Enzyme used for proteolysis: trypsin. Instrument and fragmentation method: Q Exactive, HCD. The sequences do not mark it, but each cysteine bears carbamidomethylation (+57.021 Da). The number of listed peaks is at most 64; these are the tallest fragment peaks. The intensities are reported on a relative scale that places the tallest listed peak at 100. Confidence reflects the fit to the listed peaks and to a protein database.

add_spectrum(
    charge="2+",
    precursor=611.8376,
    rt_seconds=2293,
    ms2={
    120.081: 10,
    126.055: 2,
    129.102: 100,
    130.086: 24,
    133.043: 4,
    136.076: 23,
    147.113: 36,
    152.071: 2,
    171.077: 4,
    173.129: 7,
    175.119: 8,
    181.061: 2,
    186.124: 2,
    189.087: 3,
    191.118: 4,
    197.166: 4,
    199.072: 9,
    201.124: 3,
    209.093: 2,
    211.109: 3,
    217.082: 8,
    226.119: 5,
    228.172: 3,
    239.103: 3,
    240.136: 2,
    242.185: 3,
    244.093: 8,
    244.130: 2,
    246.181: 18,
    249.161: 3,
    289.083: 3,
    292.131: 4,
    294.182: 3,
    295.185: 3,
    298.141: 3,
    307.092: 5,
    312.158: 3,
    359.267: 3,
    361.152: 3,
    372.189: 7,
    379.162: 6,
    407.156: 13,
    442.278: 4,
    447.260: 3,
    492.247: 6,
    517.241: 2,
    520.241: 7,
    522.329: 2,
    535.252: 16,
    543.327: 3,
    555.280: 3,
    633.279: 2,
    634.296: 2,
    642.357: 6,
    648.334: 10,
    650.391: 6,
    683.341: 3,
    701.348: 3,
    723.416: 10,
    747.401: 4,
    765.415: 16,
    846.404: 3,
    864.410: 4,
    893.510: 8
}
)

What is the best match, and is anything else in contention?
ESIKN[Deamidated]GAYIVK - very strong

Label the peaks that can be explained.
129.102 y1-18, 130.086 y1-17, 136.076 imm Y, 147.113 y1, 189.087 a2, 199.072 b2-18, 217.082 b2, 228.172 y2-18, 244.093 internal-N[Deamidated]GA, 246.181 y2, 292.131 internal-GAY, 312.158 b3-18, 359.267 y3, 372.189 internal-KN[Deamidated]GA, 407.156 internal-N[Deamidated]GAY, 447.260 y8^2, 522.329 y4, 555.280 b5-18, 650.391 y6, 683.341 b7-18, 701.348 b7, 765.415 y7, 846.404 b8-18, 864.410 b8, 893.510 y8

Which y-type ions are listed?
y1, y2, y3, y4, y6, y7 and y8.

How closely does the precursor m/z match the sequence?
Computed m/z 611.8375, giving +0.1 ppm error.

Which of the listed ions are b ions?
b2, b7 and b8.

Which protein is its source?
Transketolase (tkt, Q73N48), residues 535 to 545.